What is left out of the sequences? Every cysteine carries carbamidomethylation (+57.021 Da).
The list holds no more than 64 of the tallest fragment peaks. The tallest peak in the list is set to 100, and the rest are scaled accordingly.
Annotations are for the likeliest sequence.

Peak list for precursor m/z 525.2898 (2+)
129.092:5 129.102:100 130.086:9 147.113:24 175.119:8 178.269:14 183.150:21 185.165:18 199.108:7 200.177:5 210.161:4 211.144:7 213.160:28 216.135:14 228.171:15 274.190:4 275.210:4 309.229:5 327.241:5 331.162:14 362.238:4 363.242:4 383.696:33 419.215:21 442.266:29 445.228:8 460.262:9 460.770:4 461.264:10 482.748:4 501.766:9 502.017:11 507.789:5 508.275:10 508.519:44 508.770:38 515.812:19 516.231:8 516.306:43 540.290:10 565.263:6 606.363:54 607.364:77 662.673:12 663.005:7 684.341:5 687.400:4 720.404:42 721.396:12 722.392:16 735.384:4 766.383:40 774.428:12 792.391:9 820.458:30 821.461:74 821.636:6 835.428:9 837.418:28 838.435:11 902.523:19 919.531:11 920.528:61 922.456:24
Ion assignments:
175.119  y1
274.190  y2
540.290  y4
766.383  y6
383.696  y6++
837.418  y7
419.215  y7++
213.160  b2
363.242  b4-H2O
185.165  a2
Likeliest peptide: VLAPEHEVR - high, 99%
PTMs: none; Elemental formula: C46H76N14O14; Theoretical neutral mass: 1048.5665 Da; Explained intensity: 16%; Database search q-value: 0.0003; From protein: Intraflagellar transport protein 43 homolog (Ift43, Q9DA69); Protein's organism: Mus musculus; Residues the ladder does not order: V1-L2, P4-E5, H6-E7
Probably mixed in: KVVDPFSKK [z=2] - y1 147.113, b2 228.171, y2 275.210, b3 327.241, y3 362.238, b4 442.266, y5 606.363, y7 820.458, y8 919.531

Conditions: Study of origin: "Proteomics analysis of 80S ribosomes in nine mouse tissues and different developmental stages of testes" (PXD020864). The sample was prepared from Mus musculus. The study profiles the protein composition of 80S monosomes purified from nine adult mouse tissues to look for tissue-specific ribosome heterogeneity. It also profiles testes at 1, 2, 3 and 4 weeks after birth to follow ribosome composition during testis development. Conditions of this sample: material: testis; time: 4 weeks postnatal; extract: 80S ribosome (monosome) proteins. Cleaved with trypsin. Instrument: Orbitrap Fusion Lumos; fragmentation: HCD.